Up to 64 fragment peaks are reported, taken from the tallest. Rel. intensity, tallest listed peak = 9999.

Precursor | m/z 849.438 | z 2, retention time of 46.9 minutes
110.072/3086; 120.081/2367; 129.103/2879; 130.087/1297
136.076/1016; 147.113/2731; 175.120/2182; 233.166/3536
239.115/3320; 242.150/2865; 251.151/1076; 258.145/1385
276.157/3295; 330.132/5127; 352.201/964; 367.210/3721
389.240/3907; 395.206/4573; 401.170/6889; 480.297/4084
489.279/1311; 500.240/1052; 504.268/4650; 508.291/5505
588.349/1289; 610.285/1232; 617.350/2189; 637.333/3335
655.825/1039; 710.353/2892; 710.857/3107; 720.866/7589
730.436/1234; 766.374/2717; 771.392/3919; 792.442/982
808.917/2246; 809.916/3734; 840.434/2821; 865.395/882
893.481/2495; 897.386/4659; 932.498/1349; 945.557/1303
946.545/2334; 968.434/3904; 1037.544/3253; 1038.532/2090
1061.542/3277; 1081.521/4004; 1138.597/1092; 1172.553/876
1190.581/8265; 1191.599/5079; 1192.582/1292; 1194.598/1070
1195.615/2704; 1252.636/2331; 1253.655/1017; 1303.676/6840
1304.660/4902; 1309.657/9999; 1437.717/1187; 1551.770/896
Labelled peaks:
* 110.072 = immonium H
* 129.103 = a2
* 130.087 = y1-NH3
* 147.113 = y1
* 239.115 = int(TH)
* 251.151 = int(HL)
* 258.145 = b3
* 276.157 = y2
* 352.201 = int(THL)
* 367.210 = a4
* 389.240 = y3
* 395.206 = b4
* 480.297 = a5
* 504.268 = y4
* 508.291 = b5
* 617.350 = y5
* 637.333 = b6
* 720.866 = y12^2
* 730.436 = y6
* 766.374 = b7
* 771.392 = y13^2
* 840.434 = precursor-H2O^2
* 932.498 = y8
* 968.434 = b9
* 1061.542 = y9
* 1081.521 = b10
* 1190.581 = y10
* 1194.598 = b11
* 1303.676 = y11
* 1551.770 = b14
Candidates:
1. GVTHLEESDIIDLEK - 0.99
Formula: C73H120N18O28
Protein's organism: Homo sapiens
Order taken from the database: G1-V2, S8-D9

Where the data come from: The biological material was derived from Homo sapiens. Peptide fragmentation: HCD.